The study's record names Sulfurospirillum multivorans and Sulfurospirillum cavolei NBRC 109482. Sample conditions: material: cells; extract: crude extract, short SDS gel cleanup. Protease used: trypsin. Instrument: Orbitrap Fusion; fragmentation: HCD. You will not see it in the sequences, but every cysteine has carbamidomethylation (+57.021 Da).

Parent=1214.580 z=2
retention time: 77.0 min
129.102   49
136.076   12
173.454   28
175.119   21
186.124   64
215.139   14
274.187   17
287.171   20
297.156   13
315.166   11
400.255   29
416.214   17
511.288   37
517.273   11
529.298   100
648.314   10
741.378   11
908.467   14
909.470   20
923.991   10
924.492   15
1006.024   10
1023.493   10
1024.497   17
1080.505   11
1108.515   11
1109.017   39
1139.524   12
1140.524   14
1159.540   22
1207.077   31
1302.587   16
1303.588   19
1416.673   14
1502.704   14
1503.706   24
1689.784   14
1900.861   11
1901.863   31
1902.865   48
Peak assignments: 136.076 immonium Y, 175.119 y(1)+, 215.139 b(2)+, 274.187 y(2)+, 287.171 internal-TGK, 297.156 internal-GKE-H2O, 315.166 internal-GKE, 400.255 b(4)+, 416.214 internal-TGKE, 511.288 b(5)-H2O+, 517.273 y(4)+, 529.298 b(5)+, 648.314 y(5)+, 741.378 b(7)+, 908.467 y(7)+, 1023.493 y(8)+
Best match: ITGKEPDWSLYDDFLMNEVR
Conf.: 0.99
Modified residues: none
Monoisotopic mass: 2427.1417 Da
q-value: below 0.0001
Protein match: Pyruvate-ferredoxin/flavodoxin oxidoreductase (por, A0AA86AQI5)
Protein positions: 1123-1142
Taxon: Sulfurospirillum multivorans